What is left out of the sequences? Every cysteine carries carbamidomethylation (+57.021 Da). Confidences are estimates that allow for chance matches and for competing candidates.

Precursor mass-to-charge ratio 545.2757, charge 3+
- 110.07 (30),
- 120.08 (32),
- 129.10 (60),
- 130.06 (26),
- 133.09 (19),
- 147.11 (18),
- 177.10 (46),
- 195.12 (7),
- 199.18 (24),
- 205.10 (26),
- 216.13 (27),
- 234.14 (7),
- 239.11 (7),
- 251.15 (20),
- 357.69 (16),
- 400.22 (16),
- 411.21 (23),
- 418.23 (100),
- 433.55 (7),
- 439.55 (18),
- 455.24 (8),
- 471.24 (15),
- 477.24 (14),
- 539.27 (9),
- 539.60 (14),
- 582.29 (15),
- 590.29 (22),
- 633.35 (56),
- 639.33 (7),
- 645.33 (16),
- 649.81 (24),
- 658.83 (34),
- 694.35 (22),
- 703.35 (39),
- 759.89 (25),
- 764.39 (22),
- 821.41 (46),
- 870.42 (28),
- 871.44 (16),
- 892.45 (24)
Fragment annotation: 147.11 [y1 +K], 234.14 [y2 +S], 418.23 [y4 +PS], 633.35 [y6 +SK], 764.39 [y7 +M], 821.41 [y8 +G], 411.21 [y8^2], 892.45 [y9 +A], 590.29 [y11^2 +TW], 658.83 [y12^2 +H], 439.55 [y12^3], 477.24 [y13^3 +L], 205.10 [b2 +GF], 455.24 [b4 +LH], 870.42 [b8], 129.10 [y1-H2O], 216.13 [y2-H2O], 400.22 [y4-H2O], 649.81 [y12-H2O^2], 177.10 [a2], 539.27 [precursor-H2O^3], 539.60 [precursor-NH3^3], 239.11 [int HT], 251.15 [int LH], 110.07 [immonium H], 120.08 [immonium F]
Hits:
#1 GFLHTWAGMSKPSSK (confident, 99%)
Molecular formula: C74H112N20O20S; Calculated monoisotopic mass: 1632.8082 Da; Residues the ladder does not order: G1-F2, T5-W6, S10-K11, P12-S13

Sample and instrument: The sample originates from Homo sapiens. Protein cleavage by trypsin. Fragmentation by HCD.